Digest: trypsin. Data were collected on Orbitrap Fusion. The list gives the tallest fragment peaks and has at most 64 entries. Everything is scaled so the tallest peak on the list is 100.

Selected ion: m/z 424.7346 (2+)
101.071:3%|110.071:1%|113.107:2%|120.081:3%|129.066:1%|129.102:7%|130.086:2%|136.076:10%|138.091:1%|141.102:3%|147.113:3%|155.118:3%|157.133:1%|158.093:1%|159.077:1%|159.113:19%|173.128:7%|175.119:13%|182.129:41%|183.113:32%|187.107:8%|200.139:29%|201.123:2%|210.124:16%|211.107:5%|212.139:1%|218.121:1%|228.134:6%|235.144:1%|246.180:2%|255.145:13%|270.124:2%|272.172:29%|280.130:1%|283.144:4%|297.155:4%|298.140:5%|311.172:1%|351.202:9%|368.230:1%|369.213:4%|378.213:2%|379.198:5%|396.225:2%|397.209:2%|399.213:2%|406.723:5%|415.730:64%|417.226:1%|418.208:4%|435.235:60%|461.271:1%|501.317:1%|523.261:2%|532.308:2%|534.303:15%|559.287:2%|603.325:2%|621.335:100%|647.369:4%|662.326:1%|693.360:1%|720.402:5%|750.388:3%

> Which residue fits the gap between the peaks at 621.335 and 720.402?
The interval measures 99.067 and matches valine (V), residue mass 99.068.

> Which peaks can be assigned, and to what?
175.119 -> y(1) +R, 272.172 -> y(2) +P, 435.235 -> y(3) +Y, 534.303 -> y(4) +V, 621.335 -> y(5) +S, 311.172 -> y(5)^2+, 720.402 -> y(6) +V, 228.134 -> b(2) +QV, 158.093 -> y(1)-NH3, 255.145 -> y(2)-NH3, 417.226 -> y(3)-H2O, 418.208 -> y(3)-NH3, 603.325 -> y(5)-H2O, 210.124 -> b(2)-H2O, 211.107 -> b(2)-NH3, 297.155 -> b(3)-H2O, 298.140 -> b(3)-NH3, 396.225 -> b(4)-H2O, 397.209 -> b(4)-NH3, 559.287 -> b(5)-H2O, 101.071 -> a(1), 200.139 -> a(2), 415.730 -> p-H2O^2+, 159.113 -> int VS-CO, 187.107 -> int VS, 136.076 -> imm(Y)

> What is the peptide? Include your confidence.
QVSVYPR, probability 99%

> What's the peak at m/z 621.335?
m/z: 621.335 | Ion: y(5) | Description: the last 5 residues (SVYPR), charge 1+

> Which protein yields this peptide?
Large ribosomal subunit protein bL27 (rpmA, A0A3E2VHM0, Enterocloster citroniae), residues 86 to 92 (not unique: other genes encoding it, 2).